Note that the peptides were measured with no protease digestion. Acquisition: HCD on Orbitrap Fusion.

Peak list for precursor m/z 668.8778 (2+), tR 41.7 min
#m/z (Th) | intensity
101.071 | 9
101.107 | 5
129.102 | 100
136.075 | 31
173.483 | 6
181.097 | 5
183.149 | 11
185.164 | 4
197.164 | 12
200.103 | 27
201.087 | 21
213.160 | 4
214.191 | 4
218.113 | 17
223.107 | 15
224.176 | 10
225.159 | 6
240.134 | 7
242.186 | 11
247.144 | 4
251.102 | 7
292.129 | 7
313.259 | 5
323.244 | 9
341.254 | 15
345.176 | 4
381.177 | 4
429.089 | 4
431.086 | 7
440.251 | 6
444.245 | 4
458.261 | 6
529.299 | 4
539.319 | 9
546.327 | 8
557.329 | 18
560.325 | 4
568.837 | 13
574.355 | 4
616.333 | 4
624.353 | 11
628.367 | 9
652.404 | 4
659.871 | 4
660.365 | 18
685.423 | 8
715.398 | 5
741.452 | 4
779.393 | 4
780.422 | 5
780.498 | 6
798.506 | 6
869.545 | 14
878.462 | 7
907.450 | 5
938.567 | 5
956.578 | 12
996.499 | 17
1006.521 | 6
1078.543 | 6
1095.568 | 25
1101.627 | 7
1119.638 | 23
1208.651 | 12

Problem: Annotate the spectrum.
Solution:
- y2, 218.113
- y3, 381.177
- y7, 780.422
- y9, 996.499
- y10, 1095.568
- y11, 1208.651
- b2, 242.186
- b3, 341.254
- b5, 557.329
- b6, 685.423
- b7, 798.506
- b8, 869.545
- b9, 956.578
- b10, 1119.638
- b10 2+, 560.325
- b11 2+, 624.353
- y2-H2O, 200.103
- y2-NH3, 201.087
- y10-NH3, 1078.543
- b2-H2O, 224.176
- b2-NH3, 225.159
- b3-H2O, 323.244
- b5-H2O, 539.319
- b7-H2O, 780.498
- b9-H2O, 938.567
- b10-H2O, 1101.627
- a1, 101.107
- a2, 214.191
- a3, 313.259
- prec-H2O 2+, 659.871
- prec-NH3 2+, 660.365
- int LV-CO, 185.164
- int LV, 213.160
- int SY-CO, 223.107
- int SY, 251.102
- int YQ, 292.129
- int SEK, 345.176
- int VSEK, 444.245
- int SEKL, 458.261
- immonium Q, 101.071
- immonium Y, 136.075

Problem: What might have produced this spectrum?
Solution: KLVSEKLASYQA
Match confidence: almost certain

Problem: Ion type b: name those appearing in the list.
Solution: b2, b3, b5, b6, b7, b8, b9, b10 and b11.

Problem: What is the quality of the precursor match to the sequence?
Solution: From the calculated m/z, 668.8772, an error of +0.9 ppm follows.

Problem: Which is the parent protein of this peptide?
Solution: Myc proto-oncogene protein (MYC, P01106), residues 158 to 169.

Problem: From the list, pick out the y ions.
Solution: y2, y3, y7, y9, y10 and y11.